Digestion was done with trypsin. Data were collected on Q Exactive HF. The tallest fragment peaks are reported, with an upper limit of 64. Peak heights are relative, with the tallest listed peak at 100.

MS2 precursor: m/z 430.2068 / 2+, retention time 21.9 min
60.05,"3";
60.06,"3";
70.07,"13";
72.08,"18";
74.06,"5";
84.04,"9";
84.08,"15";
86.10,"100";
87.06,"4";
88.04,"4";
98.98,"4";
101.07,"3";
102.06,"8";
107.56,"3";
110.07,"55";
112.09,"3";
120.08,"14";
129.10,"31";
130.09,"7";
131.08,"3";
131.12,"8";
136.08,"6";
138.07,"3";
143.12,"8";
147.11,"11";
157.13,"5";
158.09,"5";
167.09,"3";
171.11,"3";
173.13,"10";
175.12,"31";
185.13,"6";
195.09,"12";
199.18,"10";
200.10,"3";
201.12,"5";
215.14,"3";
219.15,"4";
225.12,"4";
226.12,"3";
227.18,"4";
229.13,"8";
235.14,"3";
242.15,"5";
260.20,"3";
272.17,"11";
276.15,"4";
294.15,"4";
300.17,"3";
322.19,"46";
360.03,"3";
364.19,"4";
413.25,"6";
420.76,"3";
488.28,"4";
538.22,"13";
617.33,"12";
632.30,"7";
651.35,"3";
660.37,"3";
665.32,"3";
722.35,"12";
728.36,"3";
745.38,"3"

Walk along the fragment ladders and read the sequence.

The precursor appears at m/z 430.2068 with charge 2+; its neutral mass is 858.399 Da.

In the y series, reading runs from the C-terminus and begins at water plus a proton (19.018):
y1 175.12: +156.10 = R
y2 322.19: +147.07 = F
y ion 665.32: +343.13 = a stretch of undetermined residues
y ion 722.35: +57.03 = G
MH+ minus the last y ion: 137.06 = H

Take a proton (1.007) as the start and read the b series from the N-terminus:
b2 195.09: +194.08 = a gap that could be G + H
b3 294.15: +99.06 = V
b5 538.22: +244.07 = a gap that could be D + E, or M(+15.99) + P
The gap from the last b ion to the whole peptide (MH+, less water) is 303.18, which corresponds to a gap that could be F + R

These steps get as far as HGV<gap 244.07>FR, leaving the gaps open.

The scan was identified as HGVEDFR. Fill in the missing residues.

The gap of 244.07 is ED, calculated 244.070.
The whole peptide comes to 858.398 Da, against 858.399 measured.

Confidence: near certain
Fragment matches: 175.12 is y1, 322.19 is y2, 665.32 is y5, 722.35 is y6, 195.09 is b2, 294.15 is b3, 538.22 is b5, 158.09 is y1-17, 276.15 is b3-18, 167.09 is a2, 72.08 is Imm-V, 84.04 is Imm-E-18, 88.04 is Imm-D, 102.06 is Imm-E, 110.07 is Imm-H, 112.09 is Imm-R-17, 120.08 is Imm-F